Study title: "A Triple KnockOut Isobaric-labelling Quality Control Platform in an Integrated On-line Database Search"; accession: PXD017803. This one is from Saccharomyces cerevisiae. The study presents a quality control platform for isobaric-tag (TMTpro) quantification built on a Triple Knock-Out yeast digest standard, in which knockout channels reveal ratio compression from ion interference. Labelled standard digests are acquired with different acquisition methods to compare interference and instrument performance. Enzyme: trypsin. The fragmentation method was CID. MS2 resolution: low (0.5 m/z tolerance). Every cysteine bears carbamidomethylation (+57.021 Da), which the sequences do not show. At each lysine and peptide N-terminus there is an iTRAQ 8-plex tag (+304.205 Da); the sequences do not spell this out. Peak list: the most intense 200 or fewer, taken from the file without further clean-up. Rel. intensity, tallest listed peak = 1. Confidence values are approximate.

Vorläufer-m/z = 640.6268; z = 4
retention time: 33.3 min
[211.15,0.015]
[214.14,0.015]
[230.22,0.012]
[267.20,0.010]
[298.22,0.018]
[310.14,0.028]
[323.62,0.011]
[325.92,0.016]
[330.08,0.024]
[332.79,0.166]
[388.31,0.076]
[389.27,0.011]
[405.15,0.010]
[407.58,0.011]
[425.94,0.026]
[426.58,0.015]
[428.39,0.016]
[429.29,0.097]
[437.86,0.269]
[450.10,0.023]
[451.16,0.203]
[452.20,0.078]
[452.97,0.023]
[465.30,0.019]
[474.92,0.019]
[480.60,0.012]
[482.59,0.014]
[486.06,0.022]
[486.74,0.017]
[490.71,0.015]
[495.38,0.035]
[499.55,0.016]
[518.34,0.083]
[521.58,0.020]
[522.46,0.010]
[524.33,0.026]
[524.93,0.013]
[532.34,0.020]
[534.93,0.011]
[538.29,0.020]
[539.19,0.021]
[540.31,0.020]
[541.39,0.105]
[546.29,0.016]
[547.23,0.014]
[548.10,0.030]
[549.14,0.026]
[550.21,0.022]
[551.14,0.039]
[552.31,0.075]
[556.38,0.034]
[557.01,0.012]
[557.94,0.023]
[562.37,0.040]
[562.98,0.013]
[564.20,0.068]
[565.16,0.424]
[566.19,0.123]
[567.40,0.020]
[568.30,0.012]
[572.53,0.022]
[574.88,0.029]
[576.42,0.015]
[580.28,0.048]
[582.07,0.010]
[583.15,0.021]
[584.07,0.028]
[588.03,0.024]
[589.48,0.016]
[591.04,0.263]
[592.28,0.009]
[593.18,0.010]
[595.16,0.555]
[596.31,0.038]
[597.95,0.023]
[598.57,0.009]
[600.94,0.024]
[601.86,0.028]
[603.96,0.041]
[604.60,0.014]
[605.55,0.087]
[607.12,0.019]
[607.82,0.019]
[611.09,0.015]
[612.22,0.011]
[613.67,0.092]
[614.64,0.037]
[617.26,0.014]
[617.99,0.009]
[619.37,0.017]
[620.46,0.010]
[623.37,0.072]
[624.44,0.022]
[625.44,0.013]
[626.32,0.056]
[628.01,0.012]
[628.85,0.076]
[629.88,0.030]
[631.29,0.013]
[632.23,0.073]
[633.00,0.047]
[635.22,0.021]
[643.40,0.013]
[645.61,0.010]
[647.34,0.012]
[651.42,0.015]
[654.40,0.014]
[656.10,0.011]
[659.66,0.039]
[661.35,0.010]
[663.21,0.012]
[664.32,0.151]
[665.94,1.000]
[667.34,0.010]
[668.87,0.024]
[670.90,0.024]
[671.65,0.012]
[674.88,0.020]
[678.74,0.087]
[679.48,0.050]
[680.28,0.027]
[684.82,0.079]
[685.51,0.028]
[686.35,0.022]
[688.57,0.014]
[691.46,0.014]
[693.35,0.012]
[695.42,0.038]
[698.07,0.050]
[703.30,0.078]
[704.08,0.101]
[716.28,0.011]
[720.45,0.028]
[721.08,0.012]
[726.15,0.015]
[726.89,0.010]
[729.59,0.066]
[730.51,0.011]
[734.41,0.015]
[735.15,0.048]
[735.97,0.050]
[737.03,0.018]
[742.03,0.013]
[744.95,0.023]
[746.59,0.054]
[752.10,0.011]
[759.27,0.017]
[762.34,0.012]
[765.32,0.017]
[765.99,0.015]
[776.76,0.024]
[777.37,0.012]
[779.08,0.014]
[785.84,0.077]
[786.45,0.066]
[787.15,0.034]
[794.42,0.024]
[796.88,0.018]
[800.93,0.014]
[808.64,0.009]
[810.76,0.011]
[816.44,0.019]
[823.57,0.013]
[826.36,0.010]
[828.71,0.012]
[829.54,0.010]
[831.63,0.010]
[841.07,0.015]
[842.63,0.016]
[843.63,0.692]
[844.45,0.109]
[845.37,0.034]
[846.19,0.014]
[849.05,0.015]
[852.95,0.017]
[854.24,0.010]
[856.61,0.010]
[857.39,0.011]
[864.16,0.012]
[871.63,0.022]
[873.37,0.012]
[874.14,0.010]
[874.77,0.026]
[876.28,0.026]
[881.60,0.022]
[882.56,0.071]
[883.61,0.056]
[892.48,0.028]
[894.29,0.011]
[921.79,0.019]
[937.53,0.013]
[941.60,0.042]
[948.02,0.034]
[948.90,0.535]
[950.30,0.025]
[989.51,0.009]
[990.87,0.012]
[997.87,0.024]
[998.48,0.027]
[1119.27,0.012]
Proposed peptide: KDEEVFTLDPIVNK
Match probability: 0.99
PTMs: only the fixed ones
Molecular formula: C95[13C]21H191N26[15N]3O34
Monoisotopic mass: 2558.4724 Da
Precursor error: +2.2 ppm
Intensity explained: 30%
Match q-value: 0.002
From protein: Cruciform DNA-recognizing protein 1 (CRP1, P38845)
Protein positions: 360-373
Taxon: Saccharomyces cerevisiae
Observed mass: 2558.478 Da
Fragment matches: 843.63 (b9^2) | 948.90 (b11^2) | 565.16 (y2) | 437.86 (y5^2) | 451.16 (y1) | 332.79 (y3^2) | 664.32 (y3) | 566.19 (y2 M+1) | 678.74 (b6^2) | 605.55 (b5^2) | 452.20 (y1 M+1)